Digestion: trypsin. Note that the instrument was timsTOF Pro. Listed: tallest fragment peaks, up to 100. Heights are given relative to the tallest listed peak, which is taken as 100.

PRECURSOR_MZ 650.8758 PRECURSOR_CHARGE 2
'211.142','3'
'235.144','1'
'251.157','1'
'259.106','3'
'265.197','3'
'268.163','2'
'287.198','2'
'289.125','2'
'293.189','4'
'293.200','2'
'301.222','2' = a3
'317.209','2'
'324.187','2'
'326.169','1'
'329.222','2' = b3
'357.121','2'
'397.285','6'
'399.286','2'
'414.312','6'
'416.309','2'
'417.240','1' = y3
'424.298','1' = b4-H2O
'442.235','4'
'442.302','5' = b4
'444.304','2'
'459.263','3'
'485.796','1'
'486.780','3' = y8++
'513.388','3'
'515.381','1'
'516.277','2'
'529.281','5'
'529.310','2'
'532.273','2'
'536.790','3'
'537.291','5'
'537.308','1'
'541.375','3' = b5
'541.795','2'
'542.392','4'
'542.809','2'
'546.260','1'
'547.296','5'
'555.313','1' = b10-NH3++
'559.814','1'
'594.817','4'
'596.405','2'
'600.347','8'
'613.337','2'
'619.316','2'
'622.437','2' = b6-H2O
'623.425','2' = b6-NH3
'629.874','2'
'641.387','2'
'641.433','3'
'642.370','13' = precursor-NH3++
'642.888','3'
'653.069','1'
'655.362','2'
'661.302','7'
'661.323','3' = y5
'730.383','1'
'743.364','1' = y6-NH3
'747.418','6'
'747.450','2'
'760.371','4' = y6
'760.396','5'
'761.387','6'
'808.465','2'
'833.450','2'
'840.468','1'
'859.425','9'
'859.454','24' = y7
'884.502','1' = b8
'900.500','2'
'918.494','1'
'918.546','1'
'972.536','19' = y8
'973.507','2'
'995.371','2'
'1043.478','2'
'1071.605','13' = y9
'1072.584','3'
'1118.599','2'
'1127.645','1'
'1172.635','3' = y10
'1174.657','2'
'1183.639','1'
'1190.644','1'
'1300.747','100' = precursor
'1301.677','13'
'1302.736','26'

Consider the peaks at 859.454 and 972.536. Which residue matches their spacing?
Spacing 113.082 -> leucine or isoleucine (L/I), residue mass 113.084.

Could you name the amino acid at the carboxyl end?
Arginine, written R.

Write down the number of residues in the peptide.
Residues: 11.

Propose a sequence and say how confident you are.
KTVIVVDELER - 0.99

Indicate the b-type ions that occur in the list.
b3, b4, b5 and b8.

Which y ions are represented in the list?
y3, y5, y6, y7, y8, y9 and y10.